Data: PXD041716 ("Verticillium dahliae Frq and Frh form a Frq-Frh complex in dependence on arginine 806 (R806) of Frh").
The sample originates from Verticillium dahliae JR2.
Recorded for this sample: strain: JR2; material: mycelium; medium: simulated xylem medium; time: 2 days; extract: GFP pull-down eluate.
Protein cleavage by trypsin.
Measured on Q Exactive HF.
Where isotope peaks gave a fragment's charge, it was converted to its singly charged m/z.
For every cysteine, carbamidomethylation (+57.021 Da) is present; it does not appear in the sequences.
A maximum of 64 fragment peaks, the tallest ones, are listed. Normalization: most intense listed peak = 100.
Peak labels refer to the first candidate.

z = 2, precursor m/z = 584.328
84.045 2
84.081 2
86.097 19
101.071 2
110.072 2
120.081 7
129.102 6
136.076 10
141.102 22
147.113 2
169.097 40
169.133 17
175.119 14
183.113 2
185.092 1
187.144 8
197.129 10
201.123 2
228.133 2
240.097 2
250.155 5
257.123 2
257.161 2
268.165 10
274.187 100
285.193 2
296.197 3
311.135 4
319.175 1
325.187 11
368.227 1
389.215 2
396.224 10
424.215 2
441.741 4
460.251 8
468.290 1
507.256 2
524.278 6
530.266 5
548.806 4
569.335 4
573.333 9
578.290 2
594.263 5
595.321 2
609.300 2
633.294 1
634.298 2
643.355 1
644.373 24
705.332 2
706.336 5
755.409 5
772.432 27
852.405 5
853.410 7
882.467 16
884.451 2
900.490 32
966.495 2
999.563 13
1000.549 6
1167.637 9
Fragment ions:
175.119  y_1 +R
274.187  y_2 +V
389.215  y_3 +D
460.251  y_4 +A
573.333  y_5 +I
644.373  y_6 +A
772.432  y_7 +Q
900.490  y_8 +Q
999.563  y_9 +V
548.806  y_10(2+) +P
169.097  b_2 +AP
268.165  b_3 +V
396.224  b_4 +Q
524.278  b_5 +Q
595.321  b_6 +A
257.161  y_2-17
755.409  y_7-17
441.741  y_8-18(2+)
250.155  b_3-18
507.256  b_5-17
578.290  b_6-17
141.102  a_2
368.227  a_4
169.133  int PV-28
197.129  int PV
228.133  int VQ
257.123  int QQ
325.187  int PVQ
84.045  imm Q-17
86.097  imm L/I
101.071  imm Q
Peptide call: APVQQAIADVR
Certainty: 99%
Alternatives: none
PTMs: none
Chemical formula: C50H86N16O16
Backbone bonds with an ion: 10 of 10
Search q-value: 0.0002
Protein match: Aspartate--tRNA ligase, cytoplasmic (BJF96_g3800, A0A2J8C7E0)